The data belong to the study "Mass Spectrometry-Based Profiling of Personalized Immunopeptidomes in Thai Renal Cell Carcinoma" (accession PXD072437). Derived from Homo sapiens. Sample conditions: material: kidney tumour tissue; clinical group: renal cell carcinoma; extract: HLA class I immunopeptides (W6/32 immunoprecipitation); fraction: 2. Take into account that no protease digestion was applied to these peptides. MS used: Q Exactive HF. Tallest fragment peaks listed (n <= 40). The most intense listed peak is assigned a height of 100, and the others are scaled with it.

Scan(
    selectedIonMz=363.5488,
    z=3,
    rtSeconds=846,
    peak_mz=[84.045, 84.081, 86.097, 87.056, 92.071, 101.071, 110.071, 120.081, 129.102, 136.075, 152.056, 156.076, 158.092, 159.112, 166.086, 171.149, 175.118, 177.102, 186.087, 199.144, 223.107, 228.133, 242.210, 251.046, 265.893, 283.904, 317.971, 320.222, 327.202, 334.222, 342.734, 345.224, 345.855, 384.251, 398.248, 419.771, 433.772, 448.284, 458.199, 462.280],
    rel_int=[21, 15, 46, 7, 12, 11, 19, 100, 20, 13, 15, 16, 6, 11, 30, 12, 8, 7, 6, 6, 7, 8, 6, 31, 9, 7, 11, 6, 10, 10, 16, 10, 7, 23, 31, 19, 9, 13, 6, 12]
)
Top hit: RRILQQAGF
Est. probability: 0.85
Not ruled out: LRRLANAAGF (0.15)
More than one sequence is compatible with the scan.
Modified residues: none; Calculated mass: 1087.6251 Da; Mass error: -0.4 ppm; Intensity explained: 44%; Backbone bonds with an ion: 4 of 8; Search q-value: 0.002; Taxon: Homo sapiens; Order not shown by the fragments: R1-Q5
Fragment assignments under the best match: immonium Q-NH3 at 84.045, immonium L/I at 86.097, immonium Q at 101.071, immonium F at 120.081, y1+ at 166.086, y2+ at 223.107, b5++ at 334.222, b6++ at 398.248, b7++ at 433.772, b8++ at 462.280